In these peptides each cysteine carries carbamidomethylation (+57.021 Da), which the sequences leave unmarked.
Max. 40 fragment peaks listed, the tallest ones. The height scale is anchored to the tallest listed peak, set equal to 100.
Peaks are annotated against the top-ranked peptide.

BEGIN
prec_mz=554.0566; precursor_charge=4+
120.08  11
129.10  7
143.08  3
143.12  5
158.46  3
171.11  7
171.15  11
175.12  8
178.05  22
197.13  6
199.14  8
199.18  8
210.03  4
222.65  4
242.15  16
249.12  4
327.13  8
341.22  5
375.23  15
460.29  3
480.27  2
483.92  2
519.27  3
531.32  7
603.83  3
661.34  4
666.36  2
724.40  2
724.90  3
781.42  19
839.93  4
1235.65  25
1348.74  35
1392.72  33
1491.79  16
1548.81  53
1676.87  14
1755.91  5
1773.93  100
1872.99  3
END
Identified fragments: 175.12 is y(1)+, 222.65 is y(3)++, 480.27 is y(9)++, 1235.65 is y(11)+, 1348.74 is y(12)+, 724.40 is y(13)++, 781.42 is y(14)++, 1676.87 is y(15)+, 1773.93 is y(16)+, 1872.99 is y(17)+, 143.08 is b(2)+, 242.15 is b(3)+, 341.22 is b(4)+, 666.36 is y(12)-NH3++, 1755.91 is y(16)-H2O+, 143.12 is internal AV-CO, 171.11 is internal AV, 171.15 is internal VV-CO, 197.13 is internal VP, 199.14 is internal VV, 327.13 is internal PDN, 120.08 is immonium F, 724.90 is y(13)++ iso1
Plausible peptides: {"AAVVVPDNVLFEGGKGTDIRR": "99%"}
PTMs: none; Chemical formula: C97H161N29O30; Calculated monoisotopic mass: 2212.1964 Da; Share of listed intensity explained: 61%; Bonds covered: 12 of 20; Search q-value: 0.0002; From protein: Type I restriction enzyme EcoKI methylase subunit (hsdM, P08957); Precursor neutral mass: 2212.197 Da; Order not shown by the fragments: F11-E12, G13-D18, I19-R20

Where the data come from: The biological material was derived from Escherichia coli. Sample conditions: strain: chi1488 (minicell-producing); material: minicells (cell poles); extract: anti-GFP pull-down of MS2-GFP-bound RNA, on-bead tryptic digest. Proteolysis was carried out with trypsin. Recorded on Q Exactive Plus. Multiply charged fragments may be listed at their singly charged m/z, since the data were charge-deconvoluted.